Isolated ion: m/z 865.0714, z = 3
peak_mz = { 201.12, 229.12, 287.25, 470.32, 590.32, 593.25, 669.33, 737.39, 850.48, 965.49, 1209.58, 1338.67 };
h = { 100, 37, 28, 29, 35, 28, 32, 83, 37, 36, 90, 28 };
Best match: DLSNKSEM[Oxidation]STFKDEDIFNTISR
Confidence: probable
Other contenders: n/a
Error: -3.5 ppm
Bonds covered: 7 of 21
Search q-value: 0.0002
From protein: Putative dihem cytochrome c (NITMOv2_0741, A0A0K2G990)
Position in protein: 68-89
Order not shown by the fragments: D1-L2, S3-F11, D13-E14, N18-R22
Fragment matches: 590.32 y5 | 737.39 y6 | 850.48 y7 | 965.49 y8 | 1209.58 y10 | 669.33 y11++ | 229.12 b2 | 201.12 a2

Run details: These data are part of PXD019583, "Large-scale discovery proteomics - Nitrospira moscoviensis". The sample originates from Nitrospira moscoviensis. Digestion was done with trypsin. MS instrument: Q Exactive.